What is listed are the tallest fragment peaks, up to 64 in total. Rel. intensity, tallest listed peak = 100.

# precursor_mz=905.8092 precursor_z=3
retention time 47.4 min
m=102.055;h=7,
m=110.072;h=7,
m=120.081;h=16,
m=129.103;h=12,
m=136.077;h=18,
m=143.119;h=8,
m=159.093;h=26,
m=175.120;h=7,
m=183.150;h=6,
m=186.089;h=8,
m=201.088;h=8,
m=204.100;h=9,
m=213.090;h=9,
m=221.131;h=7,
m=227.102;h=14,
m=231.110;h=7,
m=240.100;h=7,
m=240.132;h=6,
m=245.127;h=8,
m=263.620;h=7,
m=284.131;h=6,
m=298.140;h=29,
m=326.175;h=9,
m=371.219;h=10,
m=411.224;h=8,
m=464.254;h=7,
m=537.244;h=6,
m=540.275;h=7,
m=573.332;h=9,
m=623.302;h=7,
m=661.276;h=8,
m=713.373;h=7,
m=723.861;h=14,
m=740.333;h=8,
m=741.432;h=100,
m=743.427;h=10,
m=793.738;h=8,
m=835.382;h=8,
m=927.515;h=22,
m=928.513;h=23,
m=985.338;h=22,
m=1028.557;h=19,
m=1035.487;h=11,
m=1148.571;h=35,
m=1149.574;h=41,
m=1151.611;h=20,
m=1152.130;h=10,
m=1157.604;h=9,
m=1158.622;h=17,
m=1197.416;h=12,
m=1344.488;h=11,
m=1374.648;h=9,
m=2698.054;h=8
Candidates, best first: {"TFAYTNHTVLPEALETWPADLLGR": 0.90}
Modified residues: none
Formula: C125H187N31O37
Monoisotopic mass: 2714.3704 Da
Precursor error: +13.0 ppm
Explained intensity: 63%
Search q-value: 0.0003
From protein: Alpha-1,4 glucan phosphorylase (C3Y92_00230, A0A4V0YQB8)
Precursor neutral mass: 2714.406 Da
Peaks accounted for:
| m/z | ion |
|---|---|
| 102.055 | imm. E |
| 110.072 | imm. H |
| 120.081 | imm. F |
| 136.077 | imm. Y |
| 159.093 | imm. W |
| 175.120 | y1 |
| 201.088 | internal EA |
| 221.131 | a2 |
| 227.102 | internal PE |
| 231.110 | b2-H2O |
| 298.140 | internal PEA |
| 371.219 | y7²⁺ |
| 411.224 | internal LPEA |
| 464.254 | y8²⁺ |
| 573.332 | y5 |
| 741.432 | y7 |
| 835.382 | b7 |
| 927.515 | y8 |
| 928.513 | y8 iso1 |
| 1028.557 | y9 |
| 1035.487 | b9 |
| 1148.571 | b10 |
| 1149.574 | b10 iso1 |
| 1157.604 | y10 |
| 1374.648 | b12 |

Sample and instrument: Sample details: material: cells; genotype: wild type; treatment: electron donor: methanol; dose: 20 mM; medium: sulfate basal medium with cobalt and vitamin B12; time: mid-exponential phase. enzyme=trypsin. Mass spectrometer Orbitrap Exploris 480, fragmentation HCD.